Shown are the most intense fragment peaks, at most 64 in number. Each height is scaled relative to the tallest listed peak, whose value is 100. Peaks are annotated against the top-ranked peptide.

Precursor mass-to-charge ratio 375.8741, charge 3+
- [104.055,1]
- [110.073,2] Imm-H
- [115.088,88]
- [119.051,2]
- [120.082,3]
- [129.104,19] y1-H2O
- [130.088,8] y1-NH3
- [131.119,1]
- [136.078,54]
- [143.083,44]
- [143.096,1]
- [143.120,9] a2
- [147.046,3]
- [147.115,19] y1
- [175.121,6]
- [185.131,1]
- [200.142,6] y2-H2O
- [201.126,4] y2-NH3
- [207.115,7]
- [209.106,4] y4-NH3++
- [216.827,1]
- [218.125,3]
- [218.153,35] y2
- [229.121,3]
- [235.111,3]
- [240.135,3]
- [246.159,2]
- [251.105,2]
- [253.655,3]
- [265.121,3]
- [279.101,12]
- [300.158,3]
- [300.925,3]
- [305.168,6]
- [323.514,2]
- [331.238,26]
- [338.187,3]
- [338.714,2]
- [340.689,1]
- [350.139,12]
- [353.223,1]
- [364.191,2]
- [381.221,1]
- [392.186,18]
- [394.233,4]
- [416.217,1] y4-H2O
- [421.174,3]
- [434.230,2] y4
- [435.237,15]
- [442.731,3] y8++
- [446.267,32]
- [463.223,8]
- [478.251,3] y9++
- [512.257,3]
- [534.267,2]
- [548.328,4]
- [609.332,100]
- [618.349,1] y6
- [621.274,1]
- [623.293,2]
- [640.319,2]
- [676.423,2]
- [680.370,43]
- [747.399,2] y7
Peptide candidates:
  GLAHEALESAK (0.90)
Modified residues: none
Chemical formula: C48H80N14O17
Precursor neutral mass: 1124.600 Da
Probable co-eluting peptide: AAYDIAK [z=2] - 143.083: b2 | 331.238: y3 | 421.174: b4 | 446.267: y4 | 609.332: y5 | 680.370: y6

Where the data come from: Conditions of this sample: material: bacterial cells; medium: meat simulation medium; time: exponential growth phase. Protease: trypsin. How were the spectra acquired? On Q Exactive HF-X, using HCD.